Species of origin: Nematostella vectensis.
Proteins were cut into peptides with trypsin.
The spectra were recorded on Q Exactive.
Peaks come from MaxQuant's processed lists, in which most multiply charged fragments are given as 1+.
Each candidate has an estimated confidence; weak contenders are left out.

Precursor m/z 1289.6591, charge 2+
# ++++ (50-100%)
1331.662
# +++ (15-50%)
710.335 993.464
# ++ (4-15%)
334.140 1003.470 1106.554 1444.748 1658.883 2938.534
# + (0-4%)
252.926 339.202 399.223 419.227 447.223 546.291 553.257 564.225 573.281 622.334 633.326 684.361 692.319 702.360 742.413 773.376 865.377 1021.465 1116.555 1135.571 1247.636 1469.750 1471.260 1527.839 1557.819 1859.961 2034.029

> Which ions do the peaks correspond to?
710.34 -> y6+, 993.46 -> y8+, 1106.55 -> y9+, 1331.66 -> y11+, 1444.75 -> y12+, 1557.82 -> y13+, 1658.88 -> y14+, 334.14 -> b3+, 447.22 -> b4+, 546.29 -> b5+, 633.33 -> b6+, 1247.64 -> b12+, 692.32 -> y6-H2O+, 773.38 -> b8-H2O+, 1003.47 -> b10-H2O+, 1116.56 -> b11-H2O+, 419.23 -> a4+, 339.20 -> internal LPQ, 399.22 -> internal ADLV, 622.33 -> internal PQLPW

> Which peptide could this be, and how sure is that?
FADLVSSAETLLPQLPWPSSYEK
Match probability: 0.99